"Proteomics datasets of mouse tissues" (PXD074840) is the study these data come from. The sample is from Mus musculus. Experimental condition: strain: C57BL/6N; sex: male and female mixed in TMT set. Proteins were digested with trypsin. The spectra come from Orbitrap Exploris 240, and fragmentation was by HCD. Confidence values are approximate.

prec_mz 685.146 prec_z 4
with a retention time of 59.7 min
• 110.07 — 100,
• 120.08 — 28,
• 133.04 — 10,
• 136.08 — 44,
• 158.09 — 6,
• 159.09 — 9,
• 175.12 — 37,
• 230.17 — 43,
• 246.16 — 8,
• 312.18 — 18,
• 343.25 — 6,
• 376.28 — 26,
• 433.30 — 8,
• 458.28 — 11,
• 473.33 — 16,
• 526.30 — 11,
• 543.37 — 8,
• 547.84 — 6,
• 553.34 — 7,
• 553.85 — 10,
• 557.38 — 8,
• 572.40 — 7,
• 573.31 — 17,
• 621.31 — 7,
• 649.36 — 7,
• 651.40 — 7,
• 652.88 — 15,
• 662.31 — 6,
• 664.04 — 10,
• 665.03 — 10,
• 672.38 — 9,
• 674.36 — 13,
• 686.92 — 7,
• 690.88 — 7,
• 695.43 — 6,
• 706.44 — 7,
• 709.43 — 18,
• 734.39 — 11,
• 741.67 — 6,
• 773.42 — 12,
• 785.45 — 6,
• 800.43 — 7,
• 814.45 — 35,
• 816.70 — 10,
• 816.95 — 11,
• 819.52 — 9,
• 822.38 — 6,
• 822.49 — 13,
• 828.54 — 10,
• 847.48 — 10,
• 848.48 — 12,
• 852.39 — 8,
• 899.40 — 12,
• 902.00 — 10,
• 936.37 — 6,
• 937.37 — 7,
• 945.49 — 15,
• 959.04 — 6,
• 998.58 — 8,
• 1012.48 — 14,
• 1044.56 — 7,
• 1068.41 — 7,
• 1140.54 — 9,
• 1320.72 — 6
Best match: (+229.16)-ALEEAGFK(+229.16)LPC(+57.02)QLHQVIVAR (0.90)
Calculated monoisotopic mass: 2736.5515 Da
Bond coverage: 9 of 19
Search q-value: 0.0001
Source protein: Calpain-2 catalytic subunit (Capn2, O08529)
Protein positions: 630-649
Taxon: Mus musculus
Residues the ladder does not order: A1-E4, A5-G6, F7-K8, P10-Q12, H14-Q15, V16-V18
Matched peaks:
• 110.07 — 100 (imm. H),
• 120.08 — 28 (imm. F),
• 133.04 — 10 (imm. C(cam)),
• 136.08 — 44 (?),
• 158.09 — 6 (y1-NH3),
• 159.09 — 9 (?),
• 175.12 — 37 (y1),
• 230.17 — 43 (tag ion),
• 246.16 — 8 (y2),
• 312.18 — 18 (?),
• 343.25 — 6 (?),
• 376.28 — 26 (?),
• 433.30 — 8 (?),
• 458.28 — 11 (?),
• 473.33 — 16 (?),
• 526.30 — 11 (?),
• 543.37 — 8 (?),
• 547.84 — 6 (?),
• 553.34 — 7 (?),
• 553.85 — 10 (?),
• 557.38 — 8 (y5),
• 572.40 — 7 (?),
• 573.31 — 17 (?),
• 621.31 — 7 (?),
• 649.36 — 7 (?),
• 651.40 — 7 (?),
• 652.88 — 15 (b8++),
• 662.31 — 6 (?),
• 664.04 — 10 (?),
• 665.03 — 10 (?),
• 672.38 — 9 (b4),
• 674.36 — 13 (?),
• 686.92 — 7 (?),
• 690.88 — 7 (?),
• 695.43 — 6 (?),
• 706.44 — 7 (?),
• 709.43 — 18 (b9++),
• 734.39 — 11 (?),
• 741.67 — 6 (?),
• 773.42 — 12 (?),
• 785.45 — 6 (?),
• 800.43 — 7 (b6),
• 814.45 — 35 (?),
• 816.70 — 10 (?),
• 816.95 — 11 (?),
• 819.52 — 9 (?),
• 822.38 — 6 (?),
• 822.49 — 13 (y7),
• 828.54 — 10 (?),
• 847.48 — 10 (?),
• 848.48 — 12 (?),
• 852.39 — 8 (?),
• 899.40 — 12 (?),
• 902.00 — 10 (b12++),
• 936.37 — 6 (?),
• 937.37 — 7 (?),
• 945.49 — 15 (?),
• 959.04 — 6 (?),
• 998.58 — 8 (?),
• 1012.48 — 14 (?),
• 1044.56 — 7 (?),
• 1068.41 — 7 (?),
• 1140.54 — 9 (?),
• 1320.72 — 6 (y11)